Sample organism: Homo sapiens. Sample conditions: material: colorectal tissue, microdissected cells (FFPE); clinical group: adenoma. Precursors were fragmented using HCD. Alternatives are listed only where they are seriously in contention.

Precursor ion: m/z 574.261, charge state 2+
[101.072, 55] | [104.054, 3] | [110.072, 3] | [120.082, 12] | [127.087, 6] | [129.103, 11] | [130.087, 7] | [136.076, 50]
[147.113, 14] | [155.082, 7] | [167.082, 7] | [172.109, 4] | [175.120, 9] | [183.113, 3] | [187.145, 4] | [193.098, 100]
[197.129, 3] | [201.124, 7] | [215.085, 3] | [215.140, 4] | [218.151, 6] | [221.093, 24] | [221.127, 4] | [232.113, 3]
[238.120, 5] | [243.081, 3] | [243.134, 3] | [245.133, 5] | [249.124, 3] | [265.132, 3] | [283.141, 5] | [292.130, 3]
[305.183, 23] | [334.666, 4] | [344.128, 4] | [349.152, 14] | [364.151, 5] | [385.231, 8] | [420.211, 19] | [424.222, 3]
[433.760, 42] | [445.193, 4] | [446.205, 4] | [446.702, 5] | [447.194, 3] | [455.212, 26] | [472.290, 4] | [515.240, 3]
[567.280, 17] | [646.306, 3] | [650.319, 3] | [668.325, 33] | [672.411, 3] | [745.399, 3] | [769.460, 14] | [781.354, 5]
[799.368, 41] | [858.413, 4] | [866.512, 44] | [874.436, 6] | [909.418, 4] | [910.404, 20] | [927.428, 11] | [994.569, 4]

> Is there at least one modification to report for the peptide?
No modifications to list.

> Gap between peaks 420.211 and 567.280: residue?
The gap amounts to 147.069; the matching residue is phenylalanine (F) at residue mass 147.068.

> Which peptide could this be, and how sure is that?
GYQMTFDSAK - 0.99

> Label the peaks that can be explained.
a2 at 193.098, imm. Q at 101.072, imm. Y at 136.076, y7 at 799.368, y6 at 668.325, y8-H2O²⁺ at 455.212, b2 at 221.093, y3 at 305.183, y8-NH3 at 910.404, y4 at 420.211, y5 at 567.280, b3 at 349.152, y1 at 147.113, imm. F at 120.082, y1-H2O at 129.103, y8 at 927.428, y1-NH3 at 130.087, y2-NH3 at 201.124, y2 at 218.151, y7-H2O at 781.354, internal TFD at 364.151, y8-H2O at 909.418, y6²⁺ at 334.666, internal TF at 249.124, y6-H2O at 650.319, internal YQ at 292.130, imm. M at 104.054

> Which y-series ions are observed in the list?
y1, y2, y3, y4, y5, y6, y7 and y8.

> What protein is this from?
Non-selective voltage-gated ion channel VDAC2 (VDAC2, P45880), residues 163 to 172.

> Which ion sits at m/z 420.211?
At m/z 420.211: y4, corresponding to the last 4 residues (DSAK), charge 1+.

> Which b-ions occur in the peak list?
b2 and b3.